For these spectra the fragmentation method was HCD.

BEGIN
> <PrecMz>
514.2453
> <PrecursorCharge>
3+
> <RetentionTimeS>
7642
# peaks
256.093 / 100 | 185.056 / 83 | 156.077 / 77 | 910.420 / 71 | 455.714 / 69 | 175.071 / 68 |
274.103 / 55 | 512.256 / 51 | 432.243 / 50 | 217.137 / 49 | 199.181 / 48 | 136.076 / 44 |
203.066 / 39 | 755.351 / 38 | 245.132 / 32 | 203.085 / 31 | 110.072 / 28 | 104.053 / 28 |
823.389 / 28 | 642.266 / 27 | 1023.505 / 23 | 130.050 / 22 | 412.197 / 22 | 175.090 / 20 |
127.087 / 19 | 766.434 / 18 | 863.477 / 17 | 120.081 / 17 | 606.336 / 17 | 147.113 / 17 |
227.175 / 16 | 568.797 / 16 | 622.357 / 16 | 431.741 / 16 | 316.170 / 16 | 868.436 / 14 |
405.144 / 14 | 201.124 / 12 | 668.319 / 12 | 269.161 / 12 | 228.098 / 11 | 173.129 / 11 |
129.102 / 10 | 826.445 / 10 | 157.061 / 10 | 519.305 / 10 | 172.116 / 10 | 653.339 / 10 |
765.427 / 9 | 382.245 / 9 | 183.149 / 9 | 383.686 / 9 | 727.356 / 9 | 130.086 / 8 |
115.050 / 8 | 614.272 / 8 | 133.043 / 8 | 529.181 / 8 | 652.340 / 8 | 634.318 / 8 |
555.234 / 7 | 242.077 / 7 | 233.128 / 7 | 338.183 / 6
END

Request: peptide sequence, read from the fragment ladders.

The precursor, m/z 514.2453 with charge state 3+, has neutral mass 1539.714 Da.

y-ion series, C-terminus onward, starting at 19.018 (water plus a proton):
y1 156.077: +137.059 = H
y2 269.161: +113.084 = L/I
y3 382.245: +113.084 = L/I
y4 519.305: +137.060 = H
y5 606.336: +87.031 = S
y7 823.389: +217.053 = perhaps C(+57.02) + G (order unknown)
y8 910.420: +87.031 = S
y9 1023.505: +113.085 = L/I
From the final y ion to the whole peptide (MH+): 517.22 = residues left unassigned

b-ion series, N-terminus onward, starting at 1.007 (a proton):
b2 203.066: +202.059 = perhaps A + M, or D + S (order unknown)
b3 274.103: +71.037 = A
b4 405.144: +131.041 = M

Between the cleavages of b 405.144 and y 1023.505, by the precursor mass: 113.08 = L/I

Result: {202.059}AMLLS{217.053}SHLLH, incomplete where a mass is shown. L = Leu or Ile.

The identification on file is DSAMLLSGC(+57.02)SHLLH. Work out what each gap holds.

Gap 202.059 -> DS (202.059)
Gap 217.053 -> GC(+57.02) (217.052)
Calculated mass 1539.717 Da; observed 1539.714 Da.

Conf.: almost certain, 99%
Peak labels: 104.053 imm(M); 110.072 imm(H); 133.043 imm(C(cam)); 156.077 y1; 173.129 internal LS-28; 175.071 a2; 175.090 internal AM-28; 185.056 b2-18; 199.181 internal LL-28; 201.124 internal LS; 203.066 b2; 203.085 internal AM; 217.137 internal ML-28; 227.175 internal LL; 245.132 internal ML; 256.093 b3-18; 269.161 y2; 274.103 b3; 316.170 internal AML; 338.183 internal SHL; 382.245 y3; 383.686 y6(2+); 405.144 b4; 412.197 y7(2+); 455.714 y8(2+); 512.256 y9(2+); 519.305 y4; 568.797 y10(2+); 606.336 y5; 634.318 y11(2+); 823.389 y7; 910.420 y8; 1023.505 y9